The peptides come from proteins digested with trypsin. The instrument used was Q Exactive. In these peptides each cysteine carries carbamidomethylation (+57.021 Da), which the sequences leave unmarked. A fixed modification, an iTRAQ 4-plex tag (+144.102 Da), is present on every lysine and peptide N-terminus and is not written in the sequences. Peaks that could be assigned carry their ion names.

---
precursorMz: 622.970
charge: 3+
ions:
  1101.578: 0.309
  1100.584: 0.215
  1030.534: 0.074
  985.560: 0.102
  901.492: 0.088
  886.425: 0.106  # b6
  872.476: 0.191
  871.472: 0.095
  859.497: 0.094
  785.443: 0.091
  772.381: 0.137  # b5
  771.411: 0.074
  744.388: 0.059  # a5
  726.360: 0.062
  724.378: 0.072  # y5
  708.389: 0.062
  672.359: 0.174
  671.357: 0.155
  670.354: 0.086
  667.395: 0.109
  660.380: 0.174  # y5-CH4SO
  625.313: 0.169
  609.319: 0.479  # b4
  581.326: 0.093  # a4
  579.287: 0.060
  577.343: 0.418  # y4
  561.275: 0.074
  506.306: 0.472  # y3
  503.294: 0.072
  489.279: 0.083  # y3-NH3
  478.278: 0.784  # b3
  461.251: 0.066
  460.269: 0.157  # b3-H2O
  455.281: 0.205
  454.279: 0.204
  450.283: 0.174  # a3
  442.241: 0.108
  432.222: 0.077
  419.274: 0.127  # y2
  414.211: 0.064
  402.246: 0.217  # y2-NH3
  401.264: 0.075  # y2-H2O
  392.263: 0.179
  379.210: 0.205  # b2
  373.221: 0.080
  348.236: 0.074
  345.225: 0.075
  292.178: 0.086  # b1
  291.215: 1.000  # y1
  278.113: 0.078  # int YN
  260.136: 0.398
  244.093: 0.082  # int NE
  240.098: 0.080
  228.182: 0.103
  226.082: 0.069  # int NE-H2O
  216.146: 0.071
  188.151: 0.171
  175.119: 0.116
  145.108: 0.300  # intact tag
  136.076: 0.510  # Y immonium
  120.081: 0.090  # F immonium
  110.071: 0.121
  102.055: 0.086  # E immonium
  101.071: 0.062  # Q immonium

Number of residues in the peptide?
13 amino acid residues.

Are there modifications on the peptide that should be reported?
Yes. Modification list: oxidation on M9.

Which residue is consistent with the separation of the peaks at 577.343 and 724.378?
Between the peaks lies a gap of 147.035, matching methionine (M) with oxidation, for which the residue mass is 147.035.

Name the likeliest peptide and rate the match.
FSVMYNEQM(ox)ASQK 0.99

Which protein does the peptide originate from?
UbiE1 (Tmt1a, Q1XG79), residues 43 to 55.

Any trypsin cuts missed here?
None present.